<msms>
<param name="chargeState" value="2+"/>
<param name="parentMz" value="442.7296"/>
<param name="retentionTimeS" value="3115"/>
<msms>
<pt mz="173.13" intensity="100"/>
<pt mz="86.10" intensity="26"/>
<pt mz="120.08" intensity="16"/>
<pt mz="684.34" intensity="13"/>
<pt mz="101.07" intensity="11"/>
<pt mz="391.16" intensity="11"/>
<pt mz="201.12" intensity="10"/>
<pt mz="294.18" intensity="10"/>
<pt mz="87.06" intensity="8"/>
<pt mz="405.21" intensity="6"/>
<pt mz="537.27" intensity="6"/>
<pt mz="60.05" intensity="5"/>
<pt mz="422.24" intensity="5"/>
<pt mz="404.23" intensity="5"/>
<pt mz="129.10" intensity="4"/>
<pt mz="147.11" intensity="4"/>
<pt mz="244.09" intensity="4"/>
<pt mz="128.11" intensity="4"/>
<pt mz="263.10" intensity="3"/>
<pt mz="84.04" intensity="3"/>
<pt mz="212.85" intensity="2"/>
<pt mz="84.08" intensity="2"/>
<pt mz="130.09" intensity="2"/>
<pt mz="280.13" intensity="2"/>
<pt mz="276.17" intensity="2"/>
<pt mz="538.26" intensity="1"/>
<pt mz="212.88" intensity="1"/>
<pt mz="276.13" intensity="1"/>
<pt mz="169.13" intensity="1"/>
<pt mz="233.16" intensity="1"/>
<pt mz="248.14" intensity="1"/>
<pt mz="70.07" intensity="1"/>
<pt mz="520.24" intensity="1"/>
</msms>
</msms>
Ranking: {"SLFDQFK": "99%"}
PTMs: none | Explained intensity: 92% | Source protein: Phosphate acetyltransferase (FTRO_0012470, A0A3F3H7Z1) | Organism: Fructobacillus tropaeoli | Observed mass: 883.445 Da
Fragment annotation: a(1) = 60.05 | imm. Q-NH3 = 84.04 | imm. K-NH3 = 84.08 | imm. L/I = 86.10 | imm. Q = 101.07 | imm. F = 120.08 | y(1)-H2O = 129.10 | y(1)-NH3 = 130.09 | y(1) = 147.11 | a(2) = 173.13 | b(2) = 201.12 | int DQ = 244.09 | int QF-CO = 248.14 | int FD = 263.10 | int QF = 276.13 | y(2)-H2O = 276.17 | y(2) = 294.18 | int FDQ = 391.16 | y(3)-H2O = 404.23 | y(3)-NH3 = 405.21 | y(3) = 422.24 | y(4)-NH3 = 520.24 | y(4) = 537.27 | y(5) = 684.34

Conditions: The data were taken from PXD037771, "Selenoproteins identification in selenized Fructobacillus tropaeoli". The sample was sourced from Fructobacillus tropaeoli. Protease: trypsin. Run on Q Exactive HF, fragmented with HCD.